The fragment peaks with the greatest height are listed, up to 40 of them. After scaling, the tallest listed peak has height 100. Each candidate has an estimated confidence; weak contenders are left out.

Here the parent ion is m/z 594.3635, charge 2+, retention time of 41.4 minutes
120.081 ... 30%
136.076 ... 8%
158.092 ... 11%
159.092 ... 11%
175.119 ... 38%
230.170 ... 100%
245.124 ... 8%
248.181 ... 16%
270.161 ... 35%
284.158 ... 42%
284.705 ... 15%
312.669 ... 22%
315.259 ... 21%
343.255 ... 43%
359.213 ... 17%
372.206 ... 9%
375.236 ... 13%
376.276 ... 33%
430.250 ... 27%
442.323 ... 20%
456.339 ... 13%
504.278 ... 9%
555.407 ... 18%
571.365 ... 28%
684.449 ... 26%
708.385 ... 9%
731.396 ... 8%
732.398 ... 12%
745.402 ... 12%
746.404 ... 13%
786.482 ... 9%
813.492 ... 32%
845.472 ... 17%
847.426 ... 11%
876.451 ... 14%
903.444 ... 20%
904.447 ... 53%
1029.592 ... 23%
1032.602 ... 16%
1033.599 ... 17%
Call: (tmt)-LVLEELSR, probability 0.99
PTMs: a TMT 6/10/11-plex tag on the N-terminus | Formula: C50[13C]4H95N12[15N]O16 | Mass error: +0.0 ppm | Matched intensity: 42% | Cleavages seen: 6 of 7 | Taxon: Rattus norvegicus | Neutral mass: 1186.712 Da
Marked peaks:
y1-NH3+: 158.09
y1+: 175.12
cleaved tag: 230.17
y2-NH3+: 245.12
a1+: 315.26
b1+: 343.26
y3+: 375.24
b2+: 442.32
y4+: 504.28
b3+: 555.41
b4+: 684.45
y6+: 746.40
b5+: 813.49
y7+: 845.47

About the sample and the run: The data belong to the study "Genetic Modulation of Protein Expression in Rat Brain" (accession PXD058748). The material is from Rattus norvegicus. Sample conditions: material: whole brain. The peptides result from digestion with trypsin. Acquisition: HCD on Orbitrap Fusion.